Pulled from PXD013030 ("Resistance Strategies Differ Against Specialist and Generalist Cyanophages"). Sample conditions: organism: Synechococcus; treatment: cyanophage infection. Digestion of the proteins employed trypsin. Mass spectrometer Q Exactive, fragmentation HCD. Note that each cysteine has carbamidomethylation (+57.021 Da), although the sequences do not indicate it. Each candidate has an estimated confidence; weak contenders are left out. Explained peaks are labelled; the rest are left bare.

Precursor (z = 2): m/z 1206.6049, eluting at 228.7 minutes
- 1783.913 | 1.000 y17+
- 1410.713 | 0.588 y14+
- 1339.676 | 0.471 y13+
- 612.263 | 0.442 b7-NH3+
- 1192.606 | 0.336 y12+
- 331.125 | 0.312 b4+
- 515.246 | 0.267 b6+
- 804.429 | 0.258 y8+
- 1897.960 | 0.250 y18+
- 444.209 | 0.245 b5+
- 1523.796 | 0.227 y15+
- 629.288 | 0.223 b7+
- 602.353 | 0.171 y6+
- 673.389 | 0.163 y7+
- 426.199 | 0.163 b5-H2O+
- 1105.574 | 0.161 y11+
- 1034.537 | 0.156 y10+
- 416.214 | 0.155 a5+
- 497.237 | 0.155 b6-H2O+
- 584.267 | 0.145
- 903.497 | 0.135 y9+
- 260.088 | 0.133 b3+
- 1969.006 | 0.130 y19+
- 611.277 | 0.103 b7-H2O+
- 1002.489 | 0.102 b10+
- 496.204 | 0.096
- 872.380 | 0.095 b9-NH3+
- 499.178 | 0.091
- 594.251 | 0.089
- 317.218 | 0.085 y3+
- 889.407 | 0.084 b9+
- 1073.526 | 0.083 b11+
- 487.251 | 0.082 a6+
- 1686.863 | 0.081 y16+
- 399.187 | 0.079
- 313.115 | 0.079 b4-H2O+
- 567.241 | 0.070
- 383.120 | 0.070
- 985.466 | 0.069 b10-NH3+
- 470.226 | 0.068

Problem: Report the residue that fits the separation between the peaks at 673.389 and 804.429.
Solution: The observed gap, 131.040, agrees with the residue mass of methionine (M), 131.040.

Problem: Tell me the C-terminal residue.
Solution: It is lysine (K).

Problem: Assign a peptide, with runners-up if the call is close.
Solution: SGDALANPYLAFSAMVMAGLDGIK [99%]

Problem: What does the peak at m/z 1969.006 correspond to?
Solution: m/z 1969.006 is identified as y19+, representing the last 19 residues (ANPYLAFSAMVMAGLDGIK), charge 1+.